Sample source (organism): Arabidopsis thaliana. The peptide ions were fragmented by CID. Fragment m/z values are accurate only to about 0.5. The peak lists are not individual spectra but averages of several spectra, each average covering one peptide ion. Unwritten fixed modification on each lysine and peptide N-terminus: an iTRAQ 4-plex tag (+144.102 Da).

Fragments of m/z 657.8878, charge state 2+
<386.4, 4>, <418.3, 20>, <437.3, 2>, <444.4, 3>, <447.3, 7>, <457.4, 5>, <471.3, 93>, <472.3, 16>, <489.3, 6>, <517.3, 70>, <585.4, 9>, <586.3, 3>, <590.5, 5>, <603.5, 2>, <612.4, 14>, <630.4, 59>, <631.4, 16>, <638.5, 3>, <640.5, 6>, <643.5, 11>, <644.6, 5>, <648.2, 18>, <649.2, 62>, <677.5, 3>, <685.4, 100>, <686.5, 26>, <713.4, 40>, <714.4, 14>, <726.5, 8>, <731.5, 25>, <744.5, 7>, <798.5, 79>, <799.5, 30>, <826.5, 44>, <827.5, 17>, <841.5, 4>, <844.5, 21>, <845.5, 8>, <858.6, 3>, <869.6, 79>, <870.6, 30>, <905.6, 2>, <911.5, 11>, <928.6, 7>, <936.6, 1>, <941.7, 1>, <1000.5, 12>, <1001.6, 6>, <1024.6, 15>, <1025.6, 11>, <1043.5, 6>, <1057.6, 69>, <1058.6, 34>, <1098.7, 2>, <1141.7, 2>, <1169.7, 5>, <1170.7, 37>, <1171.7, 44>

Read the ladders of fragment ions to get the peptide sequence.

Converting the precursor at m/z 657.8878 (2+) to neutral mass gives 1313.761 Da.

The y ladder begins at 19.018 (water plus a proton) and is read from the C-terminus:
y? 471.3: +452.3 = an open gap
y? 685.4: +214.1 = perhaps D + V, or L/I + T (order unknown)
y? 798.5: +113.1 = L/I
y? 869.6: +71.1 = A
y? 1000.5: +130.9 = M
y? 1057.6: +57.1 = G
The gap from the last y ion to the whole peptide (MH+) is 257.2, which corresponds to L/I with the terminal +144.10

b series read N-terminus first; origin at a proton (1.007):
b? 517.3: +516.3 = a mass that would fit W + W, after taking off the terminal +144.10
b? 630.4: +113.1 = L/I
b? 731.5: +101.1 = T
b? 844.5: +113.0 = L/I
b? 941.7: +97.2 = P
(MH+ - H2O) less the final b ion: 355.1 = an open gap

The steps fix LGMALTLP<gap 355.1>, where a mass stands for residues that they leave open. L = Leu or Ile.

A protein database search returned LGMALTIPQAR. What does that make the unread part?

QAR weighs 355.197, for the gap of 355.1.
Total: 1313.761 Da calculated, 1313.761 Da from the precursor.

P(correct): 99%
Explained peaks: 418.3 (a3), 471.3 (y4), 472.3 (y4 isotope), 489.3 (a4), 517.3 (b4), 612.4 (b5-H2O), 630.4 (b5), 631.4 (b5 isotope), 649.2 (p-H2O++), 685.4 (y6), 686.5 (y6 isotope), 713.4 (b6-H2O), 714.4 (b6-H2O isotope), 731.5 (b6), 798.5 (y7), 799.5 (y7 isotope), 826.5 (b7-H2O), 827.5 (b7-H2O isotope), 844.5 (b7), 845.5 (b7 isotope), 869.6 (y8), 870.6 (y8 isotope), 941.7 (b8), 1000.5 (y9), 1001.6 (y9 isotope), 1057.6 (y10), 1058.6 (y10 isotope)